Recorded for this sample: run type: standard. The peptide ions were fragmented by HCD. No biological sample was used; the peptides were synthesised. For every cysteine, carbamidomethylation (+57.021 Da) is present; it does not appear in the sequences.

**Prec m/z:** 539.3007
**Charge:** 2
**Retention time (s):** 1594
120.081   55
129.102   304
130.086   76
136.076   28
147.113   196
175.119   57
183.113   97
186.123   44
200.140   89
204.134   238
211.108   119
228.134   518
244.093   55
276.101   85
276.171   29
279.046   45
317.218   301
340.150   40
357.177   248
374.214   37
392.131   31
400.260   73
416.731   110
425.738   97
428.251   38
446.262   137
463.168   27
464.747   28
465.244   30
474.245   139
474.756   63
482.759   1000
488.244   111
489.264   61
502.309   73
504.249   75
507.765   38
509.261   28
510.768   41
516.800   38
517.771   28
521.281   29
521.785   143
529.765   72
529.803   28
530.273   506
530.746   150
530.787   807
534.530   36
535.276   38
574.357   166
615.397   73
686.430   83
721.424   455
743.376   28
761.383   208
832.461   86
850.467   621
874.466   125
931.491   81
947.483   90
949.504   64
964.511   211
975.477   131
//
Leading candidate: LNEFKELGK
Match confidence: 99%
Modifications: none | Formula: C49H80N12O15 | Monoisotopic mass: 1076.5866 Da | Intensity explained: 74% | Precursor neutral mass: 1076.587 Da | Residues whose order the peaks leave open: none
Annotation: y8++ = 482.759, precursor-NH3++ = 530.787, y7 = 850.467, b2 = 228.134, y6 = 721.424, y1-H2O = 129.102, y3 = 317.218, b3 = 357.177, y2 = 204.134, y8 = 964.511, b6 = 761.383, y1 = 147.113, y5 = 574.357, y8-NH3++ = 474.245, y4 = 446.262, b7 = 874.466, b2-NH3 = 211.108, y7-H2O++ = 416.731, y7++ = 425.738, y8-NH3 = 947.483, a2 = 200.140, y7-H2O = 832.461, b8 = 931.491, y1-NH3 = 130.086, b4 = 504.249, int NE = 244.093, F immonium = 120.081, y2-H2O = 186.123, b3-NH3 = 340.150, y4-H2O = 428.251, int FK = 276.171, b6-H2O = 743.376